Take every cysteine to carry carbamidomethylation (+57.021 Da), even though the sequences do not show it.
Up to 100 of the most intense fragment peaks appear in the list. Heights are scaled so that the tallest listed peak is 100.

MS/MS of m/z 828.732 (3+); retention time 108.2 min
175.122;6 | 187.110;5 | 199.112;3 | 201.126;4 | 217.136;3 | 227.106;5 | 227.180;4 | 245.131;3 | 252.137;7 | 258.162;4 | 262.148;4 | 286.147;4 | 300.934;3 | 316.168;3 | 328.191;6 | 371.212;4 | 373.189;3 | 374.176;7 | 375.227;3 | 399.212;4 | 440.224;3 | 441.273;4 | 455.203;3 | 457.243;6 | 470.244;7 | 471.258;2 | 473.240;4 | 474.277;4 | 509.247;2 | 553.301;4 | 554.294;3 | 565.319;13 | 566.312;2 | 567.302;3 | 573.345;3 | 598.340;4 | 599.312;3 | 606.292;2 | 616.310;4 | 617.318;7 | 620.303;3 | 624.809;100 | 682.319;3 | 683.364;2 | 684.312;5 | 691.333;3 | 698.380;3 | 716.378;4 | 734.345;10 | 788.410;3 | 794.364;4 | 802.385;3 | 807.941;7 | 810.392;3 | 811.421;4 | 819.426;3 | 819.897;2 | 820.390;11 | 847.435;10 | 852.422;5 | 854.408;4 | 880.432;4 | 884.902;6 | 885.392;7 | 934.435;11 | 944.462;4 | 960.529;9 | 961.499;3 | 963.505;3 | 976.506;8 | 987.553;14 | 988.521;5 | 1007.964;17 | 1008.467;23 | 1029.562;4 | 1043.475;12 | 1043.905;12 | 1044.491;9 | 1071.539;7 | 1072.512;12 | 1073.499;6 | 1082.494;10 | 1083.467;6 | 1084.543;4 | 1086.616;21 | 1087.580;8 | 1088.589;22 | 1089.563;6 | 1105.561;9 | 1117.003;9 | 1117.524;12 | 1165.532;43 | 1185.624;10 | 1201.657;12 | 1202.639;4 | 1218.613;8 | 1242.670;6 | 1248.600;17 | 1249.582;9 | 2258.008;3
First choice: GPPFAFVEFEDPRDAEDAVYGR, firm, 99%
Share of listed intensity explained: 42%
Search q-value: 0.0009
From protein: Serine/arginine-rich splicing factor 1 (SRSF1, Q07955)
Residues: 53-74
Organism: Homo sapiens
Measured neutral mass: 2483.174 Da
Labelled peaks: y1 = 175.12 | y5 = 565.32 | y8 = 880.43 | y11 = 1248.60 | y11²⁺ = 624.81 | y12²⁺ = 682.32 | y14²⁺ = 820.39 | y15²⁺ = 884.90 | y16²⁺ = 934.44 | y17²⁺ = 1007.96 | y18²⁺ = 1043.48 | y19²⁺ = 1117.00 | y20²⁺ = 1165.53 | b3 = 252.14 | b4 = 399.21 | b5 = 470.24 | b6 = 617.32 | b7 = 716.38 | b6-H2O = 599.31 | b7-H2O = 698.38 | b14-NH3²⁺ = 794.36 | a4 = 371.21 | int. PFA = 316.17 | y17²⁺ iso1 = 1008.47

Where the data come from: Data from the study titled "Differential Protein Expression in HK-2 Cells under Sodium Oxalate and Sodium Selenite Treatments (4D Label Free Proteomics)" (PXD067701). The sample is from Homo sapiens. Recorded for this sample: strain: HK-2; material: cells. Protease: trypsin. The fragmentation method was HCD, and the measurements were made on Q Exactive.